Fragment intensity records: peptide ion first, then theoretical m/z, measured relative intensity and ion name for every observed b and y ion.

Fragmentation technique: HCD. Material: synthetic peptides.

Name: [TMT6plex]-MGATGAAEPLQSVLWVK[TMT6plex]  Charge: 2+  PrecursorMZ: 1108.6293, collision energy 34
```
361.211 : 20 = b1
376.276 : 58 = y1
418.232 : 10 = b2
475.344 : 38 = y2
489.269 : 20 = b3
590.317 : 17 = b4
647.338 : 10 = b5
661.423 : 46 = y3
718.376 : 27 = b6
774.508 : 31 = y4
789.413 : 34 = b7
873.576 : 9 = y5
918.455 : 100 = b8
960.608 : 14 = y6
1015.508 : 4 = b9
1088.667 : 8 = y7
1128.592 : 14 = b10
1201.751 : 2 = y8
1256.651 : 9 = b11
1298.803 : 44 = y9
1343.683 : 7 = b12
1427.846 : 7 = y10
1442.751 : 12 = b13
1498.883 : 8 = y11
1555.835 : 14 = b14
1626.942 : 4 = y13
1727.989 : 2 = y14
1741.914 : 2 = b15
1840.983 : 4 = b16
```

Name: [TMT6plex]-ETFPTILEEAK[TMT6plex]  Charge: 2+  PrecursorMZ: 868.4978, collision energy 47
```
359.213 : 100 = b1
376.276 : 24 = y1
447.313 : 28 = y2
460.260 : 80 = b2
576.355 : 15 = y3
607.329 : 42 = b3
705.398 : 16 = y4
805.429 : 17 = b5
818.482 : 11 = y5
918.513 : 6 = b6
931.566 : 4 = y6
1129.667 : 6 = y8
```

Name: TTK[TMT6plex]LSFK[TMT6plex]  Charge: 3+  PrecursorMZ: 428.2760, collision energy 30
```
203.103 : 10 = b2
262.176 : 4 = y2++
280.684 : 4 = b3++
305.692 : 1 = y3++
337.226 : 3 = b4++
376.276 : 59 = y1
380.742 : 4 = b5++
523.344 : 100 = y2
540.863 : 52 = y5++
560.361 : 67 = b3
591.387 : 8 = y6++
610.376 : 92 = y3
673.445 : 3 = b4
723.460 : 15 = y4
760.477 : 2 = b5
```

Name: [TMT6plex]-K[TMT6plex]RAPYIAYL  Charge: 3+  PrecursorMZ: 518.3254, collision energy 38
```
132.102 : 16 = y1
295.165 : 21 = y2
372.268 : 4 = b2++
407.787 : 4 = b3++
537.845 : 61 = b5++
594.387 : 88 = b6++
629.905 : 100 = b7++
711.437 : 10 = b8++
1074.682 : 3 = b5
1258.804 : 1 = b7
```

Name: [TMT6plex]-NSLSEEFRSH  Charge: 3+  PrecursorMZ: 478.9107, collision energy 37
```
156.077 : 15 = y1
243.109 : 9 = y2
273.643 : 9 = y4++
344.213 : 23 = b1
399.210 : 6 = y3
402.685 : 2 = y6++
431.245 : 100 = b2
446.201 : 2 = y7++
544.329 : 29 = b3
546.278 : 28 = y4
596.812 : 5 = b8++
631.361 : 16 = b4
640.328 : 3 = b9++
675.321 : 21 = y5
760.404 : 8 = b5
804.363 : 14 = y6
889.446 : 4 = b6
891.396 : 22 = y7
```

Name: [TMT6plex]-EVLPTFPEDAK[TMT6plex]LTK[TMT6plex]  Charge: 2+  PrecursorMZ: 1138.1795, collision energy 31
```
359.213 : 21 = b1
376.276 : 7 = y1
458.281 : 45 = b2
477.323 : 6 = y2
571.365 : 100 = b3
590.407 : 4 = y3
668.418 : 4 = b4
680.416 : 8 = y8++
753.950 : 3 = y9++
769.466 : 11 = b5
843.479 : 5 = b11++
853.000 : 37 = y11++
900.021 : 5 = b12++
909.542 : 11 = y12++
916.534 : 21 = b6
947.665 : 4 = y4
950.545 : 6 = b13++
959.077 : 10 = y13++
1018.703 : 30 = y5
1133.729 : 6 = y6
1142.630 : 3 = b8
1257.656 : 16 = b9
1262.772 : 2 = y7
1328.694 : 2 = b10
1359.825 : 36 = y8
1506.893 : 6 = y9
1607.941 : 4 = y10
1685.951 : 2 = b11
1704.994 : 49 = y11
1818.078 : 6 = y12
1917.146 : 2 = y13
```

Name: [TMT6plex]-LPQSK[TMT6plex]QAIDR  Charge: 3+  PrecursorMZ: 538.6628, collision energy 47
```
175.119 : 100 = y1
290.146 : 7 = y2
343.254 : 64 = b1
403.230 : 5 = y3
440.307 : 3 = b2
474.267 : 9 = y4
480.295 : 2 = y6++
506.831 : 16 = b5++
523.811 : 4 = y7++
568.366 : 8 = b3
570.861 : 12 = b6++
587.841 : 4 = y8++
602.326 : 5 = y5
606.379 : 5 = b7++
636.367 : 36 = y9++
655.398 : 3 = b4
720.435 : 2 = b9++
1046.616 : 2 = y7
1271.727 : 2 = y9
```

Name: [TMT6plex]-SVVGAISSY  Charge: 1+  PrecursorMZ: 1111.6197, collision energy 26
```
317.202 : 7 = b1
416.271 : 25 = b2
515.339 : 46 = b3
572.361 : 20 = b4
643.398 : 71 = b5
696.356 : 4 = y7
756.482 : 100 = b6
795.425 : 2 = y8
843.514 : 46 = b7
930.546 : 26 = b8
```

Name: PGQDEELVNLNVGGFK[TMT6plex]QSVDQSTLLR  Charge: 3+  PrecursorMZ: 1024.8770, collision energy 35
```
155.081 : 12 = b2
175.119 : 36 = y1
283.140 : 60 = b3
398.167 : 81 = b4
401.287 : 8 = y3
502.335 : 6 = y4
527.210 : 25 = b5
589.367 : 10 = y5
656.252 : 39 = b6
717.425 : 97 = y6
752.438 : 12 = y11++
769.336 : 35 = b7
825.972 : 8 = y12++
832.452 : 18 = y7
854.483 : 21 = y13++
868.405 : 18 = b8
882.994 : 68 = y14++
931.521 : 12 = y8
932.528 : 35 = y15++
989.550 : 69 = y16++
1018.553 : 22 = y9
1046.092 : 40 = y17++
1103.113 : 100 = y18++
1146.611 : 17 = y10
1152.647 : 75 = y19++
1209.189 : 43 = y20++
1273.711 : 22 = y21++
1338.232 : 13 = y22++
1395.745 : 10 = y23++
1459.775 : 4 = y24++
1503.869 : 6 = y11
1707.959 : 6 = y13
1764.981 : 12 = y14
```

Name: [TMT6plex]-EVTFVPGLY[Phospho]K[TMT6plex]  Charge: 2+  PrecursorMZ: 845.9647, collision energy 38
```
359.213 : 42 = b1
376.276 : 27 = y1
443.735 : 7 = y5++
458.281 : 26 = b2
559.329 : 38 = b3
619.305 : 11 = y2
706.397 : 63 = b4
789.411 : 11 = y4
805.466 : 53 = b5
886.464 : 100 = y5
959.540 : 1 = b7
985.532 : 6 = y6
1072.624 : 2 = b8
1132.600 : 3 = y7
1233.648 : 4 = y8
1332.717 : 2 = y9
```

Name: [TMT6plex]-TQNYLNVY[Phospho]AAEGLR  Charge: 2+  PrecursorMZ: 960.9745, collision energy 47
```
175.119 : 100 = y1
288.203 : 9 = y2
331.218 : 61 = b1
345.224 : 73 = y3
459.276 : 42 = b2
474.267 : 12 = y4
573.319 : 89 = b3
736.383 : 51 = b4
849.467 : 23 = b5
859.371 : 3 = y7
958.439 : 4 = y8
963.510 : 33 = b6
1062.578 : 5 = b7
1072.482 : 3 = y9
```

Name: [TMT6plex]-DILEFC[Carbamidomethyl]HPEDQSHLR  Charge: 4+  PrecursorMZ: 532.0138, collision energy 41
```
175.119 : 35 = y1
213.135 : 5 = y3++
288.203 : 23 = y2
345.197 : 83 = b1
425.262 : 20 = y3
458.281 : 100 = b2
491.241 : 11 = y8++
512.294 : 24 = y4
571.365 : 55 = b3
639.786 : 4 = y10++
640.353 : 27 = y5
700.408 : 91 = b4
743.348 : 6 = b10++
755.379 : 35 = y6
807.377 : 5 = b11++
847.476 : 26 = b5
884.422 : 38 = y7
981.475 : 92 = y8
1007.507 : 19 = b6
1118.534 : 8 = y9
```

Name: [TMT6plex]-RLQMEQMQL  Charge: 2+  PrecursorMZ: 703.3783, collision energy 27
```
260.160 : 8 = y2
386.271 : 4 = b1
391.201 : 5 = y3
444.252 : 7 = b5++
508.281 : 17 = b6++
573.802 : 27 = b7++
627.414 : 2 = b3
637.831 : 100 = b8++
758.454 : 3 = b4
887.497 : 8 = b5
1015.556 : 10 = b6
1146.596 : 15 = b7
```